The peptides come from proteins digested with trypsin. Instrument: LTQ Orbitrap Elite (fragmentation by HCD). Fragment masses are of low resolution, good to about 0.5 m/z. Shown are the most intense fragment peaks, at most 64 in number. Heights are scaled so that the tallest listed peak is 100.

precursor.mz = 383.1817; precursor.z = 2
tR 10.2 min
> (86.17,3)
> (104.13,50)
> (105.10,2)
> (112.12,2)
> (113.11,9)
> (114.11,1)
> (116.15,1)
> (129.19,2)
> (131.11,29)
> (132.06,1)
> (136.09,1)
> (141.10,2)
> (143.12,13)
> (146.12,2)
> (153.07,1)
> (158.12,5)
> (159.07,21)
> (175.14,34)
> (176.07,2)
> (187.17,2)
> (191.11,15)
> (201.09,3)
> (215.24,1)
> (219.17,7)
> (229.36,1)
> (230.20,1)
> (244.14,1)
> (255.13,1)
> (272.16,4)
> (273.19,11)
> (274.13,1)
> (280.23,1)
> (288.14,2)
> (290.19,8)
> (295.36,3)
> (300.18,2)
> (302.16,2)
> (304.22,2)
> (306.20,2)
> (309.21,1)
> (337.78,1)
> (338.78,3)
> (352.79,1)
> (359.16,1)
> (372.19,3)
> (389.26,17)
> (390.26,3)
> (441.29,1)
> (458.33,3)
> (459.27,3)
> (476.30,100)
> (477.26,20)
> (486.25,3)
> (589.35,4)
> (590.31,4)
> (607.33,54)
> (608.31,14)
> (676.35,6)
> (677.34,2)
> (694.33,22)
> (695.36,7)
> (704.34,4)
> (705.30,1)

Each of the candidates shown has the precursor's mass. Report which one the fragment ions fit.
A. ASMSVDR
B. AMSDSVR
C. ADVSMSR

The answer is A. Matched b and y ion counts: 8 for A, 5 for B and 4 for C.

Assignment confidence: secure
Assignments: 476.30 -> y4, 607.33 -> y5, 104.13 -> immonium M, 175.14 -> y1, 131.11 -> a2, 694.33 -> y6, 159.07 -> b2, 477.26 -> y4 isotope, 389.26 -> y3, 608.31 -> y5 isotope, 273.19 -> y2-NH3, 695.36 -> y6 isotope, 676.35 -> y6-H2O, 158.12 -> y1-NH3, 589.35 -> y5-H2O, 390.26 -> y3 isotope, 372.19 -> y3-NH3, 141.10 -> b2-H2O, 304.22 -> y5 2+